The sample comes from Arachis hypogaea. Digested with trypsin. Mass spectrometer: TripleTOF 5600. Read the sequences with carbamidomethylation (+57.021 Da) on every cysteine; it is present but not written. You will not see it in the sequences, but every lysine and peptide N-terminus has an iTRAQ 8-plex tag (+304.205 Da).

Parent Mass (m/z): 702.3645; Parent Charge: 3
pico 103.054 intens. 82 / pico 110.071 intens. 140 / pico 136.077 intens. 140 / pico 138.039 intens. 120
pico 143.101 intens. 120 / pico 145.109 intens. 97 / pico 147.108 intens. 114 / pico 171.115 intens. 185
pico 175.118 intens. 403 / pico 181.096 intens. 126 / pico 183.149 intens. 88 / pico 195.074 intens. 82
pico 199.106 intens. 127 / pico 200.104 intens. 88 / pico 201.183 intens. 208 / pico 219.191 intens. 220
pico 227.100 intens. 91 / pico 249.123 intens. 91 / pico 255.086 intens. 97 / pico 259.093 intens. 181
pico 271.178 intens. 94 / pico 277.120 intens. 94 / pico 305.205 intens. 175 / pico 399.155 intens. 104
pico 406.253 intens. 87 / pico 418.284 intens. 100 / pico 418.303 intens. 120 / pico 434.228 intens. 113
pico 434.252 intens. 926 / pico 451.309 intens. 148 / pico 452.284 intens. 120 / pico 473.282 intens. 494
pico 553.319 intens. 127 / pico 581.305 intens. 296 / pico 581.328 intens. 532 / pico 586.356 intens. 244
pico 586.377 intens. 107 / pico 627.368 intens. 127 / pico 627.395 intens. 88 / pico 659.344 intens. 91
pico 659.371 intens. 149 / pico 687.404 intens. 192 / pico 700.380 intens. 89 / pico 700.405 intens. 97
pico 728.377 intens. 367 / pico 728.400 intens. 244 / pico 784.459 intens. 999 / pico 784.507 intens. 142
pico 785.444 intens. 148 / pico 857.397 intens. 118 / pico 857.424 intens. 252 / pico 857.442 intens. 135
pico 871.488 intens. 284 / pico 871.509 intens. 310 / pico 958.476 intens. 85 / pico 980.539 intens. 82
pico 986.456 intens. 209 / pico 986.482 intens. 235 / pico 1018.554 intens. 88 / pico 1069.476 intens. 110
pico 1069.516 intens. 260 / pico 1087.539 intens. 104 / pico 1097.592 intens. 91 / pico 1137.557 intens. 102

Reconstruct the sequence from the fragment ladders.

Precursor (3+) at m/z 702.3645: neutral mass 2104.072 Da.

y series | from C-terminus | start H2O + H+ (19.018):
y1 175.118: +156.100 = R
y(n) 473.282: +298.164 = a gap of unknown composition
y(n) 586.377: +113.095 = L/I
y(n) 784.459: +198.082 = maybe P + T; order not shown
y(n) 871.509: +87.050 = S
End of the y ladder to MH+: 1233.57 = a gap of unknown composition

The b ions, taken from the N-terminus, build up from a proton (1.007):
b1 434.252: +433.245 = E with the terminal +304.21
b2 581.328: +147.076 = F
b3 728.400: +147.072 = F
b4 857.442: +129.042 = E
b5 986.482: +129.040 = E
b6 1087.539: +101.057 = T

From b 1087.539, y 871.509 and the neutral mass: 147.04 = F

Together the steps give EFFEETFS[198.082 Da]L[298.164 Da]R, with each open stretch written as its mass. L is written for L/I.

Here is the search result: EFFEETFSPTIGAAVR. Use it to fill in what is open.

The gap of 198.082 is PT, calculated 198.100.
The gap of 298.164 is GAAV, calculated 298.164.
Calculated mass 2104.078 Da; observed 2104.072 Da.

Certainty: very strong
Annotated peaks:
- y1, 175.118
- y5, 473.282
- y6, 586.377
- y7, 687.404
- y8, 784.459
- y9, 871.509
- y10, 1018.554
- b1, 434.252
- b2, 581.328
- b3, 728.400
- b4, 857.442
- b5, 986.482
- b6, 1087.539
- b6-18, 1069.516
- a1, 406.253
- a2, 553.319
- a3, 700.405
- internal IG, 171.115
- internal GAA, 200.104
- internal TF, 249.123
- internal EE, 259.093
- internal FE, 277.120